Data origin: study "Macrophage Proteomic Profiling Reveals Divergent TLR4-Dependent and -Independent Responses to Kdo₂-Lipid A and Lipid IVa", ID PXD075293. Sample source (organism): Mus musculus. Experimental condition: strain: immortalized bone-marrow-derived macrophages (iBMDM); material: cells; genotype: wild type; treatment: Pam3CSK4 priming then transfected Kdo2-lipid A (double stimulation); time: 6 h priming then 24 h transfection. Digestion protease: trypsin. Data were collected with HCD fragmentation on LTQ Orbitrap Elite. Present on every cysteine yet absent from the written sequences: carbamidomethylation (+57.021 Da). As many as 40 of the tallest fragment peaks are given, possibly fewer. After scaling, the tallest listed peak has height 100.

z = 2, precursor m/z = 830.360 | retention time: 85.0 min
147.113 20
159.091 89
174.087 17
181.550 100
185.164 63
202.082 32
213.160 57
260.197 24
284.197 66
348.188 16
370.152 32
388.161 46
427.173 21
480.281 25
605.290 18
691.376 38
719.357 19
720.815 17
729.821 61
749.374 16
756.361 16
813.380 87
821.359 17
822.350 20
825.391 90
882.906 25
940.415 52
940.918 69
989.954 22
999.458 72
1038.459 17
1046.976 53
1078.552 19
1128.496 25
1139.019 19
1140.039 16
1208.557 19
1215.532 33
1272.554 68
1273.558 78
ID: NSWGSEWGM(+15.99)EGYIK
Chance of being right: 99%
Modifications: oxidation on M9 | Molecular formula: C74H102N18O24S | Explained intensity: 50% | Backbone bonds with an ion: 10 of 13 | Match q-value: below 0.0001 | Protein match: Procathepsin L (Ctsl, P06797) | Residues: 300-313 | Taxon: Mus musculus | Neutral mass: 1658.705 Da
Annotation: 147.113 -> y1, 260.197 -> y2, 480.281 -> y4, 756.361 -> y6, 813.380 -> y7, 999.458 -> y8, 1128.496 -> y9, 1215.532 -> y10, 1272.554 -> y11, 729.821 -> y12++, 202.082 -> b2, 388.161 -> b3, 1208.557 -> y11-CH4SO, 720.815 -> y12-H2O++, 370.152 -> b3-H2O, 427.173 -> b4-H2O, 174.087 -> a2, 821.359 -> precursor-H2O++, 159.091 -> Imm-W, 1273.558 -> y11 isotope